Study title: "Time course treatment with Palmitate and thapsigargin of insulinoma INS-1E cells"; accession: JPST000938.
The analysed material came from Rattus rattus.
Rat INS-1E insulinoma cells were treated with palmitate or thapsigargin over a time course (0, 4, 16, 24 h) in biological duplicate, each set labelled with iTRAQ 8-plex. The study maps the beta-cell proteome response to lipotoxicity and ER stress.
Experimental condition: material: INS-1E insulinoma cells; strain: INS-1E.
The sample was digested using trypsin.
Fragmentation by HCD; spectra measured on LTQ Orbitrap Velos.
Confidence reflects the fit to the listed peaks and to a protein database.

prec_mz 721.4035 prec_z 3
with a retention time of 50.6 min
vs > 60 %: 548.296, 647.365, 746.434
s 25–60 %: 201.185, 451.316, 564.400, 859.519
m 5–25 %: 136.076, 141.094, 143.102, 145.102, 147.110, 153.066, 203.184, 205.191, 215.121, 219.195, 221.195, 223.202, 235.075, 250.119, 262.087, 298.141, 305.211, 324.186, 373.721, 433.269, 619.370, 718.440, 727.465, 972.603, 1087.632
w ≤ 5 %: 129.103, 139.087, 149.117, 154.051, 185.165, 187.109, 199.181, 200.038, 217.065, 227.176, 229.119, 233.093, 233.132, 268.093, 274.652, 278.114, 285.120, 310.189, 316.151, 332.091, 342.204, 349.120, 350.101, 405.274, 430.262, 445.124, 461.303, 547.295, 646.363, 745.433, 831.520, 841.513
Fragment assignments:
451.316 y(1)
564.400 y(2)
727.465 y(3)
841.513 y(4)
433.269 b(1)
548.296 b(2)
647.365 b(3)
746.434 b(4)
859.519 b(5)
972.603 b(6)
1087.632 b(7)
405.274 a(1)
619.370 a(3)
718.440 a(4)
831.520 a(5)
199.181 int IL-CO
217.065 int SM[Oxidation]-H2O
227.176 int IL
229.119 int LD
235.075 int SM[Oxidation]
250.119 int NY-CO
262.087 int M[Oxidation]N
278.114 int NY
298.141 int LDS-H2O
316.151 int LDS
332.091 int DSM[Oxidation]-H2O
342.204 int ILD
349.120 int SM[Oxidation]N
350.101 int DSM[Oxidation]
136.076 Y immonium
305.211 whole tag
Peptide: [iTRAQ8plex]-QDVVILDSM[Oxidation]NYIK[iTRAQ8plex]
Estimated probability: 99%
PTMs: an iTRAQ 8-plex tag on the N-terminus, oxidation on M9 and an iTRAQ 8-plex tag on K13
Elemental formula: C82[13C]14H160N22[15N]2O29S
Precursor error: -1.3 ppm
Share of listed intensity explained: 73%
Bonds covered: 11 of 12
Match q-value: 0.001
From protein: Protein KTI12 homolog (Kti12, Q5I0L7)
Position in protein: 73-85
Stretches of unproven order: S8-M9